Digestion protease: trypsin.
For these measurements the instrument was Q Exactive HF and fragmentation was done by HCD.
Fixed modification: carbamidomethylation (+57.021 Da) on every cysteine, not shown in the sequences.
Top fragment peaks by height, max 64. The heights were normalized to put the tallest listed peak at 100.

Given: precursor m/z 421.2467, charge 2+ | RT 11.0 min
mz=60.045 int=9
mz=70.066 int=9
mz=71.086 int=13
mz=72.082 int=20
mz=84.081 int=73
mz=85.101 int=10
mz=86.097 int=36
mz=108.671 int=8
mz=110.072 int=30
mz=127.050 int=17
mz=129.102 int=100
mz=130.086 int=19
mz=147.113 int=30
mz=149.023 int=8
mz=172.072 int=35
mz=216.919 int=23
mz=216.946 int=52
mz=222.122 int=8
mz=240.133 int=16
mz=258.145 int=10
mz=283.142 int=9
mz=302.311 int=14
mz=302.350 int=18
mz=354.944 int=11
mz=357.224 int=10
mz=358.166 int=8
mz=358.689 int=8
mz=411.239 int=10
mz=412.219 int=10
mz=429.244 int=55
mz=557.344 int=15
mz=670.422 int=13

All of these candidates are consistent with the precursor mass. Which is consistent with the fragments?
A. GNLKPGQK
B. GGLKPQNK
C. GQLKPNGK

Candidate A. Totals of matched b and y ions: 5 for A, 1 for B and 1 for C.

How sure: high
Ions assigned: 147.113 is y1 | 429.244 is y4 | 557.344 is y5 | 670.422 is y6 | 172.072 is b2 | 129.102 is y1-H2O | 130.086 is y1-NH3 | 258.145 is y2-NH3 | 412.219 is y4-NH3 | 283.142 is int. PGQ | 70.066 is imm(P) | 84.081 is imm(K-NH3) | 86.097 is imm(L/I)